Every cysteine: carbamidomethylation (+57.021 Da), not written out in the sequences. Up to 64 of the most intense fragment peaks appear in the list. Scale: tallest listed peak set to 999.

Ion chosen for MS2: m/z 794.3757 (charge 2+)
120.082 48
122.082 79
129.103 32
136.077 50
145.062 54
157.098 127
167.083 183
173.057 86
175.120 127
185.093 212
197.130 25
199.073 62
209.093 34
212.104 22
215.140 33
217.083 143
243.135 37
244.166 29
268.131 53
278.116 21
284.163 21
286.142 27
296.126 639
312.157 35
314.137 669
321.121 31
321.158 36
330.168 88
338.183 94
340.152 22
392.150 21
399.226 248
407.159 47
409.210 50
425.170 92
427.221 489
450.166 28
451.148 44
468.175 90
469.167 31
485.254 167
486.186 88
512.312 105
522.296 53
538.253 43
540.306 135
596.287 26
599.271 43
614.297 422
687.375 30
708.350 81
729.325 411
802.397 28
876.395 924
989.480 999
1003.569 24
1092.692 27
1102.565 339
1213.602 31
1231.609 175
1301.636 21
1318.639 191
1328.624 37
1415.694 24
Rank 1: [Carbamyl]-EPSEILFDEFYR
Chance of being right: 90%
Molecular formula: C73H102N16O24 | Precursor mass error: +7.3 ppm | Measured neutral mass: 1586.737 Da | Residues whose order the peaks leave open: none
Peak labels: 120.082 (imm. F), 136.077 (imm. Y), 145.062 (a1+), 157.098 (PS-CO internal), 167.083 (PS-H2O internal), 173.057 (b1+), 175.120 (y1+), 185.093 (PS internal), 199.073 (SE-H2O internal), 215.140 (EI-CO internal), 217.083 (SE internal), 243.135 (EI internal), 296.126 (PSE-H2O internal), 312.157 (SEI-H2O internal), 314.137 (PSE internal), 321.158 (y2-NH3+), 330.168 (SEI internal), 338.183 (y2+), 392.150 (FDE internal), 427.221 (PSEI internal), 468.175 (b4-H2O+), 485.254 (y3+), 486.186 (b4+), 540.306 (PSEIL internal), 596.287 (y4-H2O+), 599.271 (b5+), 614.297 (y4+), 687.375 (PSEILF internal), 708.350 (y11++), 729.325 (y5+), 876.395 (y6+), 989.480 (y7+), 1102.565 (y8+), 1213.602 (y9-H2O+), 1231.609 (y9+), 1318.639 (y10+), 1415.694 (y11+)

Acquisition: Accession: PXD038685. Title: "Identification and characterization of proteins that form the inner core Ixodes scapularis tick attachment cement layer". The study's record names Ixodes scapularis and Oryctolagus cuniculus. The sample: extract: urea protein extract, trypsin digest. Protein digestion was performed with trypsin. Source instrument: Q Exactive HF.